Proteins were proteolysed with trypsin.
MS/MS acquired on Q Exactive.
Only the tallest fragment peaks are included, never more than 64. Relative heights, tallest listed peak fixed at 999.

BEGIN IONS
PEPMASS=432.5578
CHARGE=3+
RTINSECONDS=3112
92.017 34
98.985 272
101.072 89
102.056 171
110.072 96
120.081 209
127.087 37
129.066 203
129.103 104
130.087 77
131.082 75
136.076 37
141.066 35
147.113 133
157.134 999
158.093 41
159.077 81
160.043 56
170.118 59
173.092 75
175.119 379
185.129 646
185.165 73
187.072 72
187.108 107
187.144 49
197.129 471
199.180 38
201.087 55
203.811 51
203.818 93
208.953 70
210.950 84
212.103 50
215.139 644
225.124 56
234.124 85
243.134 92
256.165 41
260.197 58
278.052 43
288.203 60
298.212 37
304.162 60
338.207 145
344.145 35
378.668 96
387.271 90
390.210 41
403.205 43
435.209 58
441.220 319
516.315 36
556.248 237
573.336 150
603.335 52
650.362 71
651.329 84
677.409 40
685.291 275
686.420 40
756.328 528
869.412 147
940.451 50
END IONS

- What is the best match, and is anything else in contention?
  {"EILALAEDHER": "99%"}

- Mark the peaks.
  102.056 = a1+, 110.072 = imm(H), 158.093 = y1-NH3+, 175.119 = y1+, 215.139 = a2+, 225.124 = b2-H2O+, 243.134 = b2+, 256.165 = ALA internal, 298.212 = ILA internal, 304.162 = y2+, 338.207 = b3-H2O+, 378.668 = y6++, 435.209 = y7++, 441.220 = y3+, 556.248 = y4+, 685.291 = y5+, 756.328 = y6+, 869.412 = y7+, 940.451 = y8+

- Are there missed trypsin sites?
  None.

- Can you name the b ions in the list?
  b2.